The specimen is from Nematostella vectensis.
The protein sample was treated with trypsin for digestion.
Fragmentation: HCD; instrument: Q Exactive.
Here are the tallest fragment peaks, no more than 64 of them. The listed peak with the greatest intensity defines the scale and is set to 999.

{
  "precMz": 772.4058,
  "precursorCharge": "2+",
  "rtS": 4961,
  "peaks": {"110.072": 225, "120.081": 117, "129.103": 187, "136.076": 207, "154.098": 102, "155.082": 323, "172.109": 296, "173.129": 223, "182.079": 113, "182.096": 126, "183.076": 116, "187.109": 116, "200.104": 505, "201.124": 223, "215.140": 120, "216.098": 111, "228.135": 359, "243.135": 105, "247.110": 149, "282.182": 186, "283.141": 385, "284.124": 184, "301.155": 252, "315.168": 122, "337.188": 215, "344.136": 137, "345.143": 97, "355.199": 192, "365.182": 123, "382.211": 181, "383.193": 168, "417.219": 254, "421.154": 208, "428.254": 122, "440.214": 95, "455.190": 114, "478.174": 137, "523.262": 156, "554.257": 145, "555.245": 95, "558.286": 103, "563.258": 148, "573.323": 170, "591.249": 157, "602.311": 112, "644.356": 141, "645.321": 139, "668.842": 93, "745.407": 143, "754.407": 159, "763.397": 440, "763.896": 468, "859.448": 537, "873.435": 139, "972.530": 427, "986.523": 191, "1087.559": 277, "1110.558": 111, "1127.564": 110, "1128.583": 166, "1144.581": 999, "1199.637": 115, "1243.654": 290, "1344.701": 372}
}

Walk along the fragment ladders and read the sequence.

A precursor at m/z 772.4058 with charge 2+ means a neutral mass of 1542.797 Da.

y-ion ladder, read starting at the C-terminus, from H2O plus a proton (19.018):
y(n) 417.219: +398.201 = a gap (residues unknown)
y(n) 573.323: +156.104 = R
y(n) 644.356: +71.033 = A
y(n) 745.407: +101.051 = T
y(n) 859.448: +114.041 = N
y(n) 972.530: +113.082 = L/I
y(n) 1087.559: +115.029 = D
y(n) 1144.581: +57.022 = G
y(n) 1243.654: +99.073 = V
y(n) 1344.701: +101.047 = T
Whole peptide (MH+) minus the last y ion: 199.10 = a gap that fits A + Q (order open)

b series | from N-terminus | start H+ (1.007):
b2 200.104: +199.097 = a gap that fits A + Q (order open)
b3 301.155: +101.051 = T

Combined: <199.097>TVGDLNTAR<398.201>. These steps give only the mass of each gap. L = Leu or Ile.

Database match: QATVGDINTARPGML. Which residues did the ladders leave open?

The gap of 199.097 is QA, calculated 199.096.
The gap of 398.201 is PGML, calculated 398.199.
Total: 1542.782 Da calculated, 1542.797 Da from the precursor.

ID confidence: 0.99
Annotation: y11 1144.581 | y8 859.448 | b2 200.104 | parent-NH3²⁺ 763.896 | parent-H2O²⁺ 763.397 | y9 972.530 | b3-H2O 283.141 | y13 1344.701 | internal IN 228.135 | internal PG 155.082 | a2 172.109 | y12 1243.654 | y10 1087.559 | y4 417.219 | b3 301.155 | internal TV-CO 173.129 | internal TV 201.124 | b3-NH3 284.124 | b4-H2O 382.211 | y5 573.323 | b4-NH3 383.193 | b6-H2O 554.257 | y7 745.407 | y6 644.356 | b2-NH3 183.076 | b11-NH3 1110.558 | internal NT 216.098 | b6-NH3 555.245 | b5-NH3 440.214